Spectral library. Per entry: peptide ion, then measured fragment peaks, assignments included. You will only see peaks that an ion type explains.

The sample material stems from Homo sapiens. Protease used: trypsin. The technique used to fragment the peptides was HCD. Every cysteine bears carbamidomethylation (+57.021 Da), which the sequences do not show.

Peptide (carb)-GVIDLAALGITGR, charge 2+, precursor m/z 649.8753
175.119	14	y1
200.103	30	b2
313.187	27	b3
333.188	13	y3
428.213	73	b4
503.290	100	y5
541.297	27	b5
612.339	45	b6
616.373	28	y6
687.417	56	y7
758.452	70	y8
871.532	28	y9
986.561	51	y10
Certainty: 0.99

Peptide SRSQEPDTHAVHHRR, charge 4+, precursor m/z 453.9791
157.109	3	y1-H2O
175.119	35	y1
185.093	5	internal PD-CO
209.104	4	internal HA
213.087	16	internal PD
227.114	16	b2-NH3
234.644	4	y3++
239.114	13	internal TH
244.140	10	b2
275.125	12	internal HH
286.128	3	b5-NH3++
294.169	4	internal HR
303.175	10	y4++
304.839	37	y7+++
310.152	3	internal THA
314.136	3	internal PDT
331.173	11	b3
338.521	38	y8+++
352.708	9	y5++
388.225	73	y6++
409.215	26	y10+++
431.236	22	a4
442.203	3	b4-NH3
445.229	5	internal HAVH
448.242	9	y7-NH3++
449.476	17	p-H2O++++
449.728	14	p-NH3++++
456.754	47	y7++
459.232	80	b4
498.771	12	y8-NH3++
507.278	76	y8++
555.785	12	y9-H2O++
556.282	14	y9-NH3++
560.282	49	a5
564.792	47	y9++
571.248	4	b5-NH3
588.274	100	b5
604.318	19	y10-H2O++
604.811	13	y10-NH3++
613.320	93	y10++
782.346	9	b7-H2O
783.334	5	b7-NH3
800.355	69	b7
883.397	12	b8-H2O
901.405	11	b8
Certainty: 0.99

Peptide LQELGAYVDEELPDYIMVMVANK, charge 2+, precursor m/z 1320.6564
225.122	5	b2-NH3
242.150	26	b2
258.109	6	internal QE
261.158	4	y2
332.193	18	y3
353.182	7	b3-H2O
354.164	5	b3-NH3
371.193	41	b3
431.261	7	y4
484.273	7	b4
562.307	30	y5
612.340	6	b6
620.273	7	internal PDYIM
661.370	8	y6
719.344	5	internal PDYIMV
775.394	10	b7
792.422	16	y7
1068.551	10	y9
1247.574	9	b11
1263.624	8	y11-NH3
1280.637	100	y11
1393.736	37	y12
1522.770	18	y13
1651.786	15	y14
1766.842	35	y15
1767.848	45	y15 iso1
1865.890	27	y16
2028.996	18	y17
2157.030	8	y19
Certainty: 0.99

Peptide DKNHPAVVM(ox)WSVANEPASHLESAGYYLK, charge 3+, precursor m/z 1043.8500
110.072	28	imm H
129.103	37	y1-H2O
130.087	16	y1-NH3
136.076	73	imm Y
147.113	25	y1
159.092	27	imm W
169.097	14	internal PA
252.110	8	internal NH
260.198	29	y2
268.166	16	internal PAV
341.146	6	b3-NH3
358.173	9	b3
380.204	6	internal KNH
423.262	20	y3
467.238	59	a4
477.224	6	b4-H2O
478.207	26	b4-NH3
495.233	100	b4
590.809	9	y10++
634.320	8	y11++
641.308	7	b11++
643.346	20	y5
663.321	9	b6
682.331	8	b12-NH3++
718.366	87	y13++
726.360	21	b13++
762.391	27	b7
773.883	9	y14-H2O++
783.387	7	b14++
801.415	28	y7
839.903	25	y15++
847.909	21	b15++
861.460	17	b8
875.425	6	y16++
930.458	32	y8
1022.516	26	p-CH4SO+++
1022.846	58	p-CH4SO+++ iso1
1037.838	18	p-H2O+++
1126.523	7	y20-NH3++
1180.593	23	y10
1267.637	17	y11
1272.612	8	b24++
1286.158	15	y24-CH4SO++
1318.151	63	y24++
1345.615	9	b25-NH3++
1435.724	97	y13
1451.708	27	b13
1565.745	9	b14
1678.800	18	y15
1694.803	18	b15
1749.854	8	y16
Certainty: 0.98

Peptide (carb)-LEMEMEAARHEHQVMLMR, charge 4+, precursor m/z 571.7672
157.097	40	b1
175.119	17	y1
233.095	51	internal EM-CO
243.080	12	internal EM-H2O
261.090	44	internal EM
267.107	4	internal HE
286.140	18	b2
306.160	6	y2
344.200	5	internal VML
372.122	15	internal EME-H2O
390.133	11	internal EME
392.128	4	internal MEM
419.244	10	y3
457.739	23	y7++
493.586	7	y12+++
494.250	4	internal ARHE
513.258	6	y8-H2O++
536.601	7	y13+++
550.284	38	y4
580.282	31	y14+++
590.789	8	y9++
623.296	34	y15+++
649.353	59	y5
666.977	69	y16+++
703.987	45	b17+++
709.991	33	y17+++
731.364	5	y12-NH3++
739.878	52	y12++
760.387	8	y6-NH3
777.411	54	y6
795.394	7	y13-H2O++
795.888	12	y13-NH3++
804.399	73	y13++
861.409	8	y14-NH3++
869.920	100	y14++
914.471	26	y7
925.433	13	y15-H2O++
925.933	20	y15-NH3++
934.440	73	y15++
1043.509	8	y8
1180.567	9	y9
Certainty: 0.99